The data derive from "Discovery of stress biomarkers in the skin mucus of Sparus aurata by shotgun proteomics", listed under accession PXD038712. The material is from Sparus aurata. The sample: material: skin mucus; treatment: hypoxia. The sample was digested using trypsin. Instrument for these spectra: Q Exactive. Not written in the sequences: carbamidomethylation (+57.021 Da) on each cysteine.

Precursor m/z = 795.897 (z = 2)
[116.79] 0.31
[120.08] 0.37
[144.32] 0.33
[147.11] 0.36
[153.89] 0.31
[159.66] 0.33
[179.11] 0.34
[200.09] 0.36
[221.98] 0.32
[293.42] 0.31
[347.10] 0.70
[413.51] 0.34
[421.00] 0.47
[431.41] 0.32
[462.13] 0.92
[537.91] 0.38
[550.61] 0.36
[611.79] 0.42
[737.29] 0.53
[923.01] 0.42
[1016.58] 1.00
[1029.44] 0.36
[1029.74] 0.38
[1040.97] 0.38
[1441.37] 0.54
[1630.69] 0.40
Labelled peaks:
ion	m/z
y1	147.11
y9	1016.58
b3	347.10
b4	462.13
Proposed sequence: CGEDIALQIVDMVK - 0.90
Modifications: only the fixed ones; Theoretical neutral mass: 1589.7793 Da; Intensity explained: 26%; Cleavages seen: 4 of 13; From protein: D-3-phosphoglycerate dehydrogenase (PHGDH, A0A671YUI3); Position in protein: 295-308; Neutral mass: 1589.779 Da